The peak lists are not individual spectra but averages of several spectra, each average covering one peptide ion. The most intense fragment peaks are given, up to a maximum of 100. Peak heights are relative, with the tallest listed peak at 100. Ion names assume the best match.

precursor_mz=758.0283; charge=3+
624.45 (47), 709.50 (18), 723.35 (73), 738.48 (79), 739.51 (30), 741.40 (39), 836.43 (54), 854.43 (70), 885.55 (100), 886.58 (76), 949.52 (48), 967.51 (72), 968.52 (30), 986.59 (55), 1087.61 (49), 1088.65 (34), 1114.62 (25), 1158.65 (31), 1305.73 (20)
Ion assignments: y6 624.45, y7 +N 738.48, y8 +F 885.55, y9 +T 986.59, y10 +T 1087.61, y11 +A 1158.65, y12 +F 1305.73, b6 741.40, b7 +L 854.43, b8 +L 967.51, b9 +F 1114.62, b6-H2O 723.35, b7-H2O 836.43, b8-H2O 949.52, y7 iso1 739.51, y10 iso1 1088.65
Putative IDs:
* EEAC[Carbamidomethyl]HNLLFATTFNSYGGLK: 0.99
Elemental formula: C101H150N26O32S; Theoretical neutral mass: 2271.0630 Da; Intensity explained: 87%; Order not shown by the fragments: E1-N6, S15-K20

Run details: The sample is from Zea mays. Fragment ions were generated by HCD. Fragment masses are of low resolution, good to about 0.5 m/z.